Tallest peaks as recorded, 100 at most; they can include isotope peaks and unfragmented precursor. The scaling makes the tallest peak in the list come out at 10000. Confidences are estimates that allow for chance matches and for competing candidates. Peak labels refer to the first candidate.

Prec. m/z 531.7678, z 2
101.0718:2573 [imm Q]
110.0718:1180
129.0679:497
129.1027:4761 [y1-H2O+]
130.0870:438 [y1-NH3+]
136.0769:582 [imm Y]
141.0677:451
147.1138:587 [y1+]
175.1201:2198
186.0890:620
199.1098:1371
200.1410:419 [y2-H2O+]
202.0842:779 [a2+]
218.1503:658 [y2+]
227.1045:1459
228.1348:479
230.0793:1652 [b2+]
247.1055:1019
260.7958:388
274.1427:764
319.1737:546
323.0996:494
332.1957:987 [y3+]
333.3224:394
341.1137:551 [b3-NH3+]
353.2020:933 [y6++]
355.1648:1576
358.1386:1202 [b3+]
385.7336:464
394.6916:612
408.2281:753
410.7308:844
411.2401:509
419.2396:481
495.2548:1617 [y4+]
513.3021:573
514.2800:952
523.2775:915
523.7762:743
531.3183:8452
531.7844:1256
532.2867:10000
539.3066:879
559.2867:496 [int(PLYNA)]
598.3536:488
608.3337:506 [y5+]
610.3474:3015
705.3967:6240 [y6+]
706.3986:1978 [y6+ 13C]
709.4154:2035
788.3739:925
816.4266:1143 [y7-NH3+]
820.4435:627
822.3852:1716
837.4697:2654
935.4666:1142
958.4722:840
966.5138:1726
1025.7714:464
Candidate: NDQPLYNAK
ID confidence: firm
Modified residues: none | Molecular formula: C46H71N13O16 | Calculated mass: 1061.5142 Da | Explained intensity: 33% | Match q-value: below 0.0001 | Protein match: Bacterial capsule synthesis protein PGA_cap YfkN (DEACI_0585, A0A8S0WNU7) | Position in protein: 318-326 | Organism: Acididesulfobacillus acetoxydans | Precursor neutral mass: 1061.521 Da | Stretches of unproven order: N1-D2

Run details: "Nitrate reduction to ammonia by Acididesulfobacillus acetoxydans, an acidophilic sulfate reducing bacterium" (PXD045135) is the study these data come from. The sample was prepared from Acididesulfobacillus acetoxydans. Experimental condition: strain: DSM 29876; material: cells; medium: anoxic basal medium with glycerol and yeast extract; time: mid-exponential phase; treatment: nitrate as electron acceptor (20 mM nitrate). The proteins had been digested by trypsin. Spectra were acquired by HCD fragmentation; the instrument was Orbitrap Exploris 480.